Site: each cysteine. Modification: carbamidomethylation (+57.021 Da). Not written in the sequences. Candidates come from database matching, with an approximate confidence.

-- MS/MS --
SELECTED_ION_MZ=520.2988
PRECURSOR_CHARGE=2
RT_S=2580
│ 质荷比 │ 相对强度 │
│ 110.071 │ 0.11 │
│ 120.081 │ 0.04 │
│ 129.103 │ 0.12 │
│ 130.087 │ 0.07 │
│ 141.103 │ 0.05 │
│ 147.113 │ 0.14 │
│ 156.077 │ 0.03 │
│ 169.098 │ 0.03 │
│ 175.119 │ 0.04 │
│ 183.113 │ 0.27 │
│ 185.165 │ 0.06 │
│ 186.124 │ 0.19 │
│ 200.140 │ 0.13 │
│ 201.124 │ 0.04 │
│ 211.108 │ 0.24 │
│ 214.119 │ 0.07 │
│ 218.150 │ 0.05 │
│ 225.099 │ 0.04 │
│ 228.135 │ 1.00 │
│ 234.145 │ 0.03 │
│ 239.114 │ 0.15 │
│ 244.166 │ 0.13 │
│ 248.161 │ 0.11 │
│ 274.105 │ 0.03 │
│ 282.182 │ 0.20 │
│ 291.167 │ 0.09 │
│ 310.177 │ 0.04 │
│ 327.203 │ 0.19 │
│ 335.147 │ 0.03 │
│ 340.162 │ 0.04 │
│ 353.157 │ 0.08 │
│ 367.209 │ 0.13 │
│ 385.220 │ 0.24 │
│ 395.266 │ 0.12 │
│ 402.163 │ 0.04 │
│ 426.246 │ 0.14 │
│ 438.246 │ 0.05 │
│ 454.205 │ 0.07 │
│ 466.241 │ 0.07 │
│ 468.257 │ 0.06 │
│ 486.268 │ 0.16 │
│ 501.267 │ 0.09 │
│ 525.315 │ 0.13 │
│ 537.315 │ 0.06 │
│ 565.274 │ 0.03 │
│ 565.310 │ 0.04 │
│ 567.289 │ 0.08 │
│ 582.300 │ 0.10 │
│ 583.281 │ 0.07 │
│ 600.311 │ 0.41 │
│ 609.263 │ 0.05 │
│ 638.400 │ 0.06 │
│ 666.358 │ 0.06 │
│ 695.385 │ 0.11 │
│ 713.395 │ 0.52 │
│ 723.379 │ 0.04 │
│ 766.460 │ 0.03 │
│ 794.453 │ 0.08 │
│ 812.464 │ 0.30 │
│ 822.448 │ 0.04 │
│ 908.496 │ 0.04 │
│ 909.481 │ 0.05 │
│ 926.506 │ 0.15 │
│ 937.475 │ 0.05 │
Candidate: LNVINTHTK
Confidence: 0.99
Mods: none | Calculated monoisotopic mass: 1038.5822 Da | Matched intensity: 70% | Backbone bonds with an ion: 8 of 8 | Protein: Signal recognition particle subunit SRP72 (SRP72, O76094) | Residues: 65-73 | Precursor neutral mass: 1038.583 Da | Order not shown by the fragments: none
Annotated peaks: 110.071 immonium H, 129.103 y1-H2O, 130.087 y1-NH3, 147.113 y1, 186.124 int NV-CO, 200.140 a2, 211.108 b2-NH3, 214.119 int NV, 228.135 b2, 239.114 int TH, 248.161 y2, 310.177 b3-NH3, 327.203 b3, 335.147 int NTH-H2O, 340.162 int THT, 353.157 int NTH, 367.209 y3-H2O, 385.220 y3, 454.205 int NTHT, 466.241 int INTH, 468.257 y4-H2O, 486.268 y4, 582.300 y5-H2O, 583.281 y5-NH3, 600.311 y5, 695.385 y6-H2O, 713.395 y6, 794.453 y7-H2O, 812.464 y7, 908.496 y8-H2O, 909.481 y8-NH3, 926.506 y8

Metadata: Sampled organism(s): Homo sapiens. Fragmented using HCD.